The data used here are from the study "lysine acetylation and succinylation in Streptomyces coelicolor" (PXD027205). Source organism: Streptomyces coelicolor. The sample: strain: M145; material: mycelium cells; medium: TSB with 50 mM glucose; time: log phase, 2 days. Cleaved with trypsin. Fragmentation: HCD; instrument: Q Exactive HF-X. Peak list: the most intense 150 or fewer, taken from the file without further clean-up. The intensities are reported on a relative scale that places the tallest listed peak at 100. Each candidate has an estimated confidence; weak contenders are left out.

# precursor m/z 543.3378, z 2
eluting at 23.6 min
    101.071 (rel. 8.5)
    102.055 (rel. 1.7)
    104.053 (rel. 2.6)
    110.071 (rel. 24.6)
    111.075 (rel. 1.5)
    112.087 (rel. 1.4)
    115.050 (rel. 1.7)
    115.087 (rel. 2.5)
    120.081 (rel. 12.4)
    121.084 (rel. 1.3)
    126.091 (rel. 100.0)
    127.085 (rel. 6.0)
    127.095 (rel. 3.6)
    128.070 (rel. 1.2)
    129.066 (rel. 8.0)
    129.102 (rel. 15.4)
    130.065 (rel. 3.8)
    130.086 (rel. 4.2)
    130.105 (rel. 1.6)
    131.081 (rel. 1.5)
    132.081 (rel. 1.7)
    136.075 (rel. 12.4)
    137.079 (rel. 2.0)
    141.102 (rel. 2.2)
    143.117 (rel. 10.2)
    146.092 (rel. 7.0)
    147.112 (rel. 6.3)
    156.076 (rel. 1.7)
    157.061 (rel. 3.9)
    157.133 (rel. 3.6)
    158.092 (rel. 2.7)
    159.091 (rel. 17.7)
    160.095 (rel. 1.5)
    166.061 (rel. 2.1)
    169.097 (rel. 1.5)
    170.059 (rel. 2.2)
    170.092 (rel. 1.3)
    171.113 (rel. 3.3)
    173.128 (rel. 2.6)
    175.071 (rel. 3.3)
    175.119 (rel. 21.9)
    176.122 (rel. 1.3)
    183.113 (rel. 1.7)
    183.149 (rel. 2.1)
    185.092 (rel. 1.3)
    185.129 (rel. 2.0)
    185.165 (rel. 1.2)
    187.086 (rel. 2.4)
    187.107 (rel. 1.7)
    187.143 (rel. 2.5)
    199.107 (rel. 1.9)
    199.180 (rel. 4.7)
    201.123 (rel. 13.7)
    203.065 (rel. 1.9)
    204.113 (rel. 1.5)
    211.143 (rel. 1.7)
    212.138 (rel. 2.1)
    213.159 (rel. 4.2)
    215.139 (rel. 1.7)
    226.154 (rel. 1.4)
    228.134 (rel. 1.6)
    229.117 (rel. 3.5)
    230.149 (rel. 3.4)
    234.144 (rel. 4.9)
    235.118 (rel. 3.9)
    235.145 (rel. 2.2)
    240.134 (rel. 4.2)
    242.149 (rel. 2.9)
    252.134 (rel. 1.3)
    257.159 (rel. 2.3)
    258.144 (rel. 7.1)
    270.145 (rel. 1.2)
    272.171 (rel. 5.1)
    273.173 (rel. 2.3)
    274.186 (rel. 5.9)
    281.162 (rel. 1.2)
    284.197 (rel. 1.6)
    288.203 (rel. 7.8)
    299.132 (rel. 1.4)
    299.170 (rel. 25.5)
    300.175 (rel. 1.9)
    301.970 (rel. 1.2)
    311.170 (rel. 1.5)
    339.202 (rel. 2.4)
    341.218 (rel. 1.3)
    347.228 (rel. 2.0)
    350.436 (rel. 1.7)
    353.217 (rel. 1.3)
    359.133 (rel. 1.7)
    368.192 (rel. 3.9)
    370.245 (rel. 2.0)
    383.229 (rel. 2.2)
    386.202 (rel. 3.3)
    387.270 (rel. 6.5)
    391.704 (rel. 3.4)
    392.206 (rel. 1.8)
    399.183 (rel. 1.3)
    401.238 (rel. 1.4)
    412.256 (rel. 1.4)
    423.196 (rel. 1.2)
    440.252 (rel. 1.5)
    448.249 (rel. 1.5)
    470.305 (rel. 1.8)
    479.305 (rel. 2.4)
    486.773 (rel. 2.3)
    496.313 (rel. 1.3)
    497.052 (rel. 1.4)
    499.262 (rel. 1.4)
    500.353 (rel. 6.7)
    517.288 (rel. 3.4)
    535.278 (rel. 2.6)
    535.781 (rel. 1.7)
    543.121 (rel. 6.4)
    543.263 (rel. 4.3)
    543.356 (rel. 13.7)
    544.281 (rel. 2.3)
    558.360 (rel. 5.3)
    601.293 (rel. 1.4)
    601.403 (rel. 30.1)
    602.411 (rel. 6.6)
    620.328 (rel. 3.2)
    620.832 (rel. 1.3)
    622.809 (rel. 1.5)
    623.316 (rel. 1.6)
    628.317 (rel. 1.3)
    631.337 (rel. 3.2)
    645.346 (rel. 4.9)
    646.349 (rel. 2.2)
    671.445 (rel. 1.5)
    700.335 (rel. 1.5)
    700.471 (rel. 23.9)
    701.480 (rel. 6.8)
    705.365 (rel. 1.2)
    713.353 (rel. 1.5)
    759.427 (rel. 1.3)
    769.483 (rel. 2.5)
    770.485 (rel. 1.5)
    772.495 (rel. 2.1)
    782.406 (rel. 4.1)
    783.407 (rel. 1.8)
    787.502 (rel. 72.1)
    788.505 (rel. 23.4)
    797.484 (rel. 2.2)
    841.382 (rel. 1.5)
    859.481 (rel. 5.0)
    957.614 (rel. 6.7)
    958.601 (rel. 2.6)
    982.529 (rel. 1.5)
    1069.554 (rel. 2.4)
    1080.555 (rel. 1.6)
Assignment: GAK(ac)SVTLLVR
Reliability: 0.99
Modifications: acetylation on K3; Elemental formula: C48H88N14O14; Theoretical neutral mass: 1084.6604 Da; Mass error: +0.6 ppm; Backbone bonds with an ion: 8 of 9; From protein: Thioredoxin reductase (SCO7298, Q9K4L6); Position in protein: 397-406; Species: Streptomyces coelicolor; Order not shown by the fragments: G1-A2
Explained peaks:
a2: 101.071
Imm-R-NH3: 112.087
Imm-K(ac)-NH3: 126.091
Imm-K(ac)-NH3 M+1: 127.095
b2: 129.066
Imm-K(ac): 143.117
y1-NH3: 158.092
y1: 175.119
y1 M+1: 176.122
y2-NH3: 257.159
y2: 274.186
b3-H2O: 281.162
b3: 299.170
b3 M+1: 300.175
b4-H2O: 368.192
y3-NH3: 370.245
b4: 386.202
y3: 387.270
int(SVTL): 401.238
y8-H2O 2+: 470.305
y8 2+: 479.305
y4: 500.353
y5: 601.403
y5 M+1: 602.411
y6: 700.471
y6 M+1: 701.480
y7-H2O: 769.483
y7-H2O M+1: 770.485
y7: 787.502
y7 M+1: 788.505
y8: 957.614